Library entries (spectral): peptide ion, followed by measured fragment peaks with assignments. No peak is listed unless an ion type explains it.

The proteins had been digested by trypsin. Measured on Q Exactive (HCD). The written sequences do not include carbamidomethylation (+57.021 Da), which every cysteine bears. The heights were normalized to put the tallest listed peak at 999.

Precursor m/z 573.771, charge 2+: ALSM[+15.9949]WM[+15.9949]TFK
84.081 147 Imm-K-NH3
86.097 999 Imm-L/I
120.081 83 Imm-F
129.102 176 y(1)-H2O
130.086 68 y(1)-NH3
147.113 140 y(1)
157.134 889 a(2)
159.092 42 Imm-W
173.128 29 int. LS-CO
185.128 255 b(2)
201.123 43 int. LS
217.064 20 int. SM[+15.9949]-H2O
235.075 81 int. SM[+15.9949]
254.150 31 b(3)-H2O
272.160 37 b(3)
294.181 53 y(2)
334.122 25 int. M[+15.9949]W
395.229 82 y(3)
406.194 27 y(6)-CH4SO++
421.154 21 int. SM[+15.9949]W
438.193 21 y(6)++
449.710 72 y(7)-CH4SO++
478.266 33 y(4)-CH4SO
481.709 28 y(7)++
542.265 58 y(4)
664.346 78 y(5)-CH4SO
728.343 160 y(5)
811.381 42 y(6)-CH4SO
875.379 37 y(6)
898.412 239 y(7)-CH4SO
962.410 124 y(7)
Conf.: high

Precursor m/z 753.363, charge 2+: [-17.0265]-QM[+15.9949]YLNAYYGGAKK
129.102 432 y(1)-H2O
130.086 103 y(1)-NH3
136.076 999 Imm-Y
147.113 190 y(1)
186.087 37 int. NA
195.076 166 b(2)-CH4SO
200.139 74 int. AK
228.134 53 int. LN
249.160 410 int. YL-CO
259.075 740 b(2)
275.208 103 y(2)
277.155 284 int. YL
346.245 31 y(3)
349.151 88 int. NAY
358.140 55 b(3)-CH4SO
391.197 58 int. YLN
394.143 257 a(3)
403.266 60 y(4)
422.137 610 b(3)
460.288 223 y(5)
507.225 52 a(4)
535.219 78 b(4)
623.351 241 y(6)
649.265 35 b(5)
656.304 97 b(6)-CH4SO
720.302 218 b(6)
721.361 75 p-CH4SO++
721.861 78 p-CH4SO++ isotope
786.414 252 y(7)
857.451 280 y(8)
954.469 113 y(9)-NH3
971.494 465 y(9)
1067.555 35 y(10)-NH3
1084.578 92 y(10)
1247.639 48 y(11)
Conf.: high

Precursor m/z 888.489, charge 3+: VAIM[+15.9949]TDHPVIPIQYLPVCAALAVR
183.149 112 int. IP-CO
197.128 49 int. PV
211.144 105 int. IP
242.150 27 int. IQ
264.134 35 int. QY-CO
292.129 38 int. QY
339.203 338 int. PIQ
345.224 25 y(3)
357.159 30 int. PVC
405.213 24 int. IQY
452.287 22 int. IPIQ
478.771 112 y(9)++
490.748 22 b(9)++
499.233 26 int. PVCAA
502.266 65 int. PIQY
529.346 31 y(5)
535.314 26 y(10)++
547.289 50 b(10)++
595.815 59 b(11)++
600.383 51 y(6)
716.387 50 b(13)++
760.413 132 y(7)
784.363 53 b(7)
797.918 43 b(14)++
859.480 44 y(8)
956.534 999 y(9)
980.486 73 b(9)
1029.574 60 b(10)-CH4SO
1065.576 39 a(10)
1069.618 94 y(10)
1093.571 410 b(10)
1232.682 105 y(11)
1303.708 115 b(12)
1360.743 70 y(12)
1431.766 64 b(13)
1594.832 25 b(14)
1707.916 28 b(15)
1708.919 36 b(15) isotope
Conf.: high

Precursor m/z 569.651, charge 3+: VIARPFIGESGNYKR
120.081 40 Imm-F
136.076 89 Imm-Y
159.076 44 int. GE-CO
175.119 304 y(1)
185.165 684 a(2)
187.071 65 int. GE
213.160 195 b(2)
217.134 41 int. PF-CO
228.145 61 int. AR
245.128 51 int. PF
303.214 59 y(2)
319.174 73 y(5)++
342.713 36 b(6)++
362.690 256 y(6)++
418.206 71 y(7)-H2O++
440.298 76 b(4)
455.723 78 y(8)++
466.277 91 y(3)
472.266 38 int. ARPF
563.979 36 p-NH3+++
580.320 69 y(4)
620.315 34 y(5)-NH3
634.325 40 y(11)++
637.341 241 y(5)
656.424 113 a(6)
684.419 401 b(6)
707.347 42 y(6)-NH3
712.376 47 y(12)++
724.373 430 y(6)
738.889 74 y(13)-H2O++
739.386 132 y(13)-NH3++
747.894 959 y(13)++
748.395 999 y(13)++ isotope
769.507 87 a(7)
795.928 63 y(14)-NH3++
797.502 99 b(7)
804.436 476 y(14)++
853.416 108 y(7)
854.524 179 b(8)
892.428 43 y(8)-H2O
893.414 43 y(8)-NH3
910.437 419 y(8)
955.574 47 a(9)
983.567 122 b(9)
1023.520 46 y(9)
1267.645 93 y(11)
Conf.: high

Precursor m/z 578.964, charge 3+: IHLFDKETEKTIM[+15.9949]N
120.081 89 Imm-F
133.061 271 y(1)
216.098 106 y(2)-CH4SO
223.155 307 a(2)
251.150 999 b(2)
262.085 41 y(2)-H2O
280.096 218 y(2)
364.234 234 b(3)
513.246 71 int. HLFD
541.268 79 y(13)+++
622.323 49 y(5)
626.329 56 b(5)
671.852 46 b(11)++
686.327 43 y(11)++
710.869 85 y(12)-CH4SO++
742.867 89 y(12)++
751.367 51 y(6)
788.415 37 y(7)-CH4SO
852.413 119 y(7)
981.453 47 y(8)
Conf.: high